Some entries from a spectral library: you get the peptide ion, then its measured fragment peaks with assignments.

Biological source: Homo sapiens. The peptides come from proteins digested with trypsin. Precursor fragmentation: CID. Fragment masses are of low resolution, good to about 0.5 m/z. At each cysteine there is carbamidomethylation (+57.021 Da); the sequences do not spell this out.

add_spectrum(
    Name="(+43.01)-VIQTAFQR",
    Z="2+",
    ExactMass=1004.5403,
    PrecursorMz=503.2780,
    peak_list=[(175.18,5,"y1"),(213.14,1),(221.06,4),(242.12,4),(256.18,9,"b2"),(281.06,47),(298.93,5),(303.19,4,"y2"),(327.15,3),(341.04,6),(375.80,2,"y6^2"),(376.76,1),(384.24,5,"b3"),(401.29,1),(415.14,14),(423.48,5),(429.53,2),(432.38,31,"y7^2"),(441.29,2),(443.28,2),(444.27,2),(450.20,24,"y3"),(451.07,5,"y3+i"),(452.23,3),(454.97,2),(459.23,2),(464.37,2),(466.23,2),(467.28,3,"b4-H2O"),(472.46,3),(473.22,3),(481.16,2),(481.92,24),(485.21,25,"b4"),(486.04,10,"b4+i"),(488.09,5),(491.20,4),(494.44,100,"p-H2O^2"),(495.31,7),(497.00,6),(497.81,6),(521.32,10,"y4"),(522.36,3,"y4+i"),(538.28,15,"b5-H2O"),(539.29,2),(556.34,14,"b5"),(557.30,2,"b5+i"),(579.01,2),(605.12,2),(622.30,21,"y5"),(623.09,6),(626.55,2),(647.86,4),(648.84,8),(654.65,3),(655.39,2),(688.32,2),(703.38,10,"b6"),(704.49,2,"b6+i"),(750.40,17,"y6"),(751.37,4,"y6+i"),(831.46,5,"b7"),(863.42,8,"y7"),(864.43,3,"y7+i")]
)
ID confidence: 0.90

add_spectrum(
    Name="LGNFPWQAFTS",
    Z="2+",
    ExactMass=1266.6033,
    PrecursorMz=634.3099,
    peak_list=[(207.14,16,"y2"),(285.20,9,"b3"),(354.18,10,"y3"),(404.23,21,"a4"),(407.25,27),(415.18,7,"b4-NH3"),(425.13,25,"y4"),(432.19,49,"b4"),(433.10,8,"b4+i"),(531.33,10),(534.12,8),(553.28,23,"y5"),(568.08,12),(573.09,26),(574.23,8),(575.48,7),(577.36,9),(581.94,92),(585.64,14),(599.35,11),(600.92,10),(602.22,11),(604.46,12),(605.70,9),(607.38,9),(611.52,10),(612.47,15),(613.64,18),(614.90,8),(616.42,83),(617.35,39),(618.83,19),(620.02,21),(621.22,19),(622.44,23),(623.58,14),(624.69,16),(625.33,67,"p-H2O^2"),(625.94,72),(627.16,7),(628.10,16),(654.23,14),(670.91,7),(715.38,22,"b6"),(716.33,12,"b6+i"),(726.56,8),(735.10,10),(739.21,7,"y6"),(754.48,9),(765.13,8),(769.18,7),(779.08,10),(819.40,7,"y7-NH3"),(820.59,7),(826.43,7,"b7-NH3"),(836.42,100,"y7"),(837.41,27,"y7+i"),(843.42,71,"b7"),(844.43,20,"b7+i"),(914.44,24,"b8"),(1044.52,11,"b9-NH3"),(1061.53,63,"b9"),(1062.54,19,"b9+i"),(1162.59,10,"b10")]
)
ID confidence: 0.99